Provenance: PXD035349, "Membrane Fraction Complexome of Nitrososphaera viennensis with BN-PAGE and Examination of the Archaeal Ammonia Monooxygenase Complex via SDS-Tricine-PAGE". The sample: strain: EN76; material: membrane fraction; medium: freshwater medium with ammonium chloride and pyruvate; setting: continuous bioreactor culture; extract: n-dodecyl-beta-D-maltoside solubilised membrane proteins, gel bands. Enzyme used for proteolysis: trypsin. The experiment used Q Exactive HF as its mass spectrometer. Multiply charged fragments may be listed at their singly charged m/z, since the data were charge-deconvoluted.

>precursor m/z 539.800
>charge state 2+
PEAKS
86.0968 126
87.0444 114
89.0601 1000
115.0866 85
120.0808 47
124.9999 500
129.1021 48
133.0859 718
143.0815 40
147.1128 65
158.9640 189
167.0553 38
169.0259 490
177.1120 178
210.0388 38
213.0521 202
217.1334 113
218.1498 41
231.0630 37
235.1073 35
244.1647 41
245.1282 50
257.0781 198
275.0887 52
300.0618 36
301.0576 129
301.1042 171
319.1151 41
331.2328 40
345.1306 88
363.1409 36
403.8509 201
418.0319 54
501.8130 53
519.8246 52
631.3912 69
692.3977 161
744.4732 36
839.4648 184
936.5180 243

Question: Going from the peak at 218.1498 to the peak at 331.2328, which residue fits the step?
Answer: That is a gap of 113.0830, so it matches leucine or isoleucine (L/I) (residue mass 113.0841).

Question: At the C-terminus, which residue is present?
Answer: Lysine, i.e. K.

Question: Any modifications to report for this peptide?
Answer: No, nothing to report.

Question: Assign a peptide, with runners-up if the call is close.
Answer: AAPFDFVLAK (99%)

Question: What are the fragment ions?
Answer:
936.5180	y8
839.4648	y7
692.3977	y6
86.0968	imm L/I
115.0866	a2
147.1128	y1
129.1021	y1-H2O
120.0808	imm F
218.1498	y2
331.2328	y3
143.0815	b2

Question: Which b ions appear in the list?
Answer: b2.